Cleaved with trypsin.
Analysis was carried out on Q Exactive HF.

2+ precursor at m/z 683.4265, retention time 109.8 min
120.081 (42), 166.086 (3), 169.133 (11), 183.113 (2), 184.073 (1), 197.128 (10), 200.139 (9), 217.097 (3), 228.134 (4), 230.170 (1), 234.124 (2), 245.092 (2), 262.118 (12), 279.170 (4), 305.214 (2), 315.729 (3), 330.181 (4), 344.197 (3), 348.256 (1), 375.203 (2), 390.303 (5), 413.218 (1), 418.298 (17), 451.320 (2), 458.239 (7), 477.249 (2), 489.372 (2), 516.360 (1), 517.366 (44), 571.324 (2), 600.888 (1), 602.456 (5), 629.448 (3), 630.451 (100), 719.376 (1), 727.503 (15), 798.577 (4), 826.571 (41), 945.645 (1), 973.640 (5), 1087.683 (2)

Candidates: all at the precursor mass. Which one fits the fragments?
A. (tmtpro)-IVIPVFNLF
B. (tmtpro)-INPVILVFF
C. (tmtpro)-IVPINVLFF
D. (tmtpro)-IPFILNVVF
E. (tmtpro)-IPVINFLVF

Answer: A
The counts of b and y ions that match are 9 for A, 2 for B, 4 for C, 2 for D and 3 for E.

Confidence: 99%
Annotation:
630.45 b(3)
517.37 b(2)
120.08 Imm-F
826.57 b(5)
418.30 b(1)
727.50 b(4)
262.12 int(FN)
169.13 int(PV-CO)
197.13 int(PV)
200.14 int(NL-CO)
458.24 int(PVFN)
390.30 a(1)
973.64 b(6)
602.46 a(3)
279.17 y(2)
798.58 a(5)
228.13 int(NL)
344.20 int(PVF)
166.09 y(1)
1087.68 b(7)
305.21 intact tag
571.32 int(PVFNL)
375.20 y(3)-H2O
489.37 a(2)
234.12 int(FN-CO)
719.38 y(6)-NH3
945.65 a(6)